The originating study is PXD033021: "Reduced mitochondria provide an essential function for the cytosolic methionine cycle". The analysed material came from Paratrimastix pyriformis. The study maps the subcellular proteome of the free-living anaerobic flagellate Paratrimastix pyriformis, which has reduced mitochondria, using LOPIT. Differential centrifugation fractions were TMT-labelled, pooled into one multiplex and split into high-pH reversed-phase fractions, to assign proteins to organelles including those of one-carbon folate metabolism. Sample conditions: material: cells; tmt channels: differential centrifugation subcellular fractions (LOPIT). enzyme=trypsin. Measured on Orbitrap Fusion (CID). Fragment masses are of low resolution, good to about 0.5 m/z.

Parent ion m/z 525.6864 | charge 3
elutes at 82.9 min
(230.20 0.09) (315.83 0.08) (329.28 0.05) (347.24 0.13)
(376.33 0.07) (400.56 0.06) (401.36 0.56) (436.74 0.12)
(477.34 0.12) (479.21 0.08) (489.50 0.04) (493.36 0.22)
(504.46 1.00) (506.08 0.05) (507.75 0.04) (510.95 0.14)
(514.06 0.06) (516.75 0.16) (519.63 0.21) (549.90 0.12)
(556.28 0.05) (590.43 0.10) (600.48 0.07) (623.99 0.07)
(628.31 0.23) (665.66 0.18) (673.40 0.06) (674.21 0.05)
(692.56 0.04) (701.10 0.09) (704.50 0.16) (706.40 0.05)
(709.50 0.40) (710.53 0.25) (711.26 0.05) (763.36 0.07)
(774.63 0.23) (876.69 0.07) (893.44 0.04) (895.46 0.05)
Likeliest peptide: (tmt)-VK(tmt)DALLTK(tmt)
Match confidence: 0.99
Modifications: a TMT 6/10/11-plex tag on the N-terminus, a TMT 6/10/11-plex tag on K2 and a TMT 6/10/11-plex tag on K8
Chemical formula: C64[13C]12H134N13[15N]3O18
Mass error: -0.1 ppm
Explained intensity: 28%
Bond coverage: 5 of 7
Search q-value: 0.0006
Taxon: Paratrimastix pyriformis
Order not shown by the fragments: K2-D3, A4-L5
Peak identities: 376.33 y1, 477.34 y2, 590.43 y3, 774.63 y5, 623.99 y7^2+, 329.28 b1, 401.36 b3^2+, 493.36 b5^2+, 549.90 b6^2+, 600.48 b7^2+